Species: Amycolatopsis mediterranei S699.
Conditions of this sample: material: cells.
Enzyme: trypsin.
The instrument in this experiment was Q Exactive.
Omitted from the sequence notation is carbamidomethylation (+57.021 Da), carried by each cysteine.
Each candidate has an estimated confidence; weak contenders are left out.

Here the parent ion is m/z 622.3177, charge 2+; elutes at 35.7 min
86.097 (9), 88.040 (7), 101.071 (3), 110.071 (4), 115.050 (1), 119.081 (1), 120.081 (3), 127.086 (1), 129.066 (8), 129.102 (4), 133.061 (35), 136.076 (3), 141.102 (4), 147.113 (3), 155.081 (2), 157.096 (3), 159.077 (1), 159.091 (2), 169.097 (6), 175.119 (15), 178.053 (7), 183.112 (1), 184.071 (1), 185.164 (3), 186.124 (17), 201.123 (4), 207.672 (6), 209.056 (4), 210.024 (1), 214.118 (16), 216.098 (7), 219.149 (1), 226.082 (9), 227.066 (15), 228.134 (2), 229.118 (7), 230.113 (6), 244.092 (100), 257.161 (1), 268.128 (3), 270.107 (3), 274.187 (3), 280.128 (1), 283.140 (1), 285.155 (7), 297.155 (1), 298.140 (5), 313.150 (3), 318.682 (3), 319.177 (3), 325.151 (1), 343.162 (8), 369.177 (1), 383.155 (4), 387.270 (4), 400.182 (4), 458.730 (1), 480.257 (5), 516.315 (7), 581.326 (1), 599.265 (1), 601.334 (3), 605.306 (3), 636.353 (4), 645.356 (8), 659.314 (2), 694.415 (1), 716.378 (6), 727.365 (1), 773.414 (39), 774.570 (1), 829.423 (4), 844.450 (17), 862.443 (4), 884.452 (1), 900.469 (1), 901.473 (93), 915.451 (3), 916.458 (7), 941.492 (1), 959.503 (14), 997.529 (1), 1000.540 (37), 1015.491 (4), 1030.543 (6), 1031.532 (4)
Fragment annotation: 175.119: y1, 274.187: y2, 387.270: y3, 516.315: y4, 645.356: y5, 773.414: y7, 844.450: y8, 901.473: y9, 1000.540: y10, 244.092: b2, 343.162: b3, 400.182: b4, 257.161: y2-NH3, 884.452: y9-NH3, 226.082: b2-H2O, 227.066: b2-NH3, 325.151: b3-H2O, 383.155: b4-NH3, 88.040: a1, 216.098: a2, 129.066: int. GA, 129.102: int. VG-CO, 157.096: int. VG, 228.134: int. QV, 285.155: int. QVG, 86.097: L/I immonium, 101.071: Q immonium
Candidates:
1. DQVGAGAEELVR: high, 99%
Formula: C51H86N16O20
Calculated monoisotopic mass: 1242.6204 Da
Share of listed intensity explained: 63%
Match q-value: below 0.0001
From protein: Tryptophan synthase alpha chain (trpA, A0A9R0NUF0)
Protein positions: 185-196
Precursor neutral mass: 1242.621 Da